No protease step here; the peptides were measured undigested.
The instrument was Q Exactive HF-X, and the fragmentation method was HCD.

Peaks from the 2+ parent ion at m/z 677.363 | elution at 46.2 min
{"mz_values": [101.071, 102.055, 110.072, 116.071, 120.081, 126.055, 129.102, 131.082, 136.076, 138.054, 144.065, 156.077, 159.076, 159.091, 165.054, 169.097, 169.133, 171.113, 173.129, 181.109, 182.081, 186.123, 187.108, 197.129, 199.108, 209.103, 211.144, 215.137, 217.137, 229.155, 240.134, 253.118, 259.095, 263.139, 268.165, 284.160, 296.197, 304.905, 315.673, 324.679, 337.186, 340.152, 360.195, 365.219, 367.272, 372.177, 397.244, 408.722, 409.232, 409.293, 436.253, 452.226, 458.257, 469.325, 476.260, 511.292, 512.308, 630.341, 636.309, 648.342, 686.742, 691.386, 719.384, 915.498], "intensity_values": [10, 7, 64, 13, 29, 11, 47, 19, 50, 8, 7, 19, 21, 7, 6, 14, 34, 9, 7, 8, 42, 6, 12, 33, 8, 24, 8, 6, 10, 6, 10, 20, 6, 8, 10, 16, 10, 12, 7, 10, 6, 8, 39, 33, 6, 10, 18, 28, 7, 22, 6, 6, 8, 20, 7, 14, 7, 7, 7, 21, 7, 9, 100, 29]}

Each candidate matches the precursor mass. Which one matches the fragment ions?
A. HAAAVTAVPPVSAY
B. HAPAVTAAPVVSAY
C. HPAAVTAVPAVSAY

B fits best. Matched fragment ions of the b and y series: 6 for A, 12 for B and 8 for C.

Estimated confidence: 99%
Matched peaks: 110.072 imm. H, 131.082 internal SA-CO, 136.076 imm. Y, 159.076 internal SA, 169.097 internal AP, 169.133 internal PV-CO, 171.113 internal AV, 181.109 a2+, 182.081 y1+, 187.108 internal VS, 197.129 internal PV, 209.103 b2+, 240.134 internal APA, 253.118 y2+, 268.165 internal PAV, 296.197 internal PVV, 315.673 b7-H2O++, 324.679 b7++, 340.152 y3+, 360.195 b8++, 408.722 b9++, 458.257 b10++, 476.260 b5+, 630.341 b7-H2O+, 648.342 b7+, 691.386 a8+, 719.384 b8+, 915.498 b10+